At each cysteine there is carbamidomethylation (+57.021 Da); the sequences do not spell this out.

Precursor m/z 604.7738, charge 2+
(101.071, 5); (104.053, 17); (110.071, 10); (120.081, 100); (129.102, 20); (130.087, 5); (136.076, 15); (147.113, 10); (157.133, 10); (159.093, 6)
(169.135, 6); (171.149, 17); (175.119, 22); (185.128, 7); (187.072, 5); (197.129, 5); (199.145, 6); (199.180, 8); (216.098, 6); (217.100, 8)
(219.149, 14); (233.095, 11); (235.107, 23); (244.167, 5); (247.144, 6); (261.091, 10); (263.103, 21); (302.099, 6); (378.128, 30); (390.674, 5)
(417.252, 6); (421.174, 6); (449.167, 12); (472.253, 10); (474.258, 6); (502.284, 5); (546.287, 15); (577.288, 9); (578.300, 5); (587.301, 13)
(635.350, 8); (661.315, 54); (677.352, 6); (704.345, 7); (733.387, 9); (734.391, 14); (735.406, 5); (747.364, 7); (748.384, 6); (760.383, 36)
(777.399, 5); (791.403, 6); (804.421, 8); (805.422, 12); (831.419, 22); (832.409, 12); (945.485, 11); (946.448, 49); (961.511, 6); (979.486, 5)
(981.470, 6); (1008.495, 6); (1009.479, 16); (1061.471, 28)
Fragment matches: imm F 120.08 | y1 175.12 | internal DA 187.07 | a2 235.11 | b2 263.10 | internal DDA 302.10 | b3 378.13 | a4 421.17 | b4 449.17 | y4 546.29 | y5 661.32 | y6 760.38 | y7 831.42 | y8 946.45 | y9 1061.47
Putative IDs:
- FDDAVDELER (near certain, 99%)
Modified residues: none
Formula: C51H77N13O21
Precursor mass error: -2.2 ppm
Matched intensity: 50%
Bonds covered: 7 of 9

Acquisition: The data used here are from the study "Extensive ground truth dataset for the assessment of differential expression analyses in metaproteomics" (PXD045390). Digested with trypsin. Acquisition details: instrument Orbitrap Exploris 480, fragmentation HCD.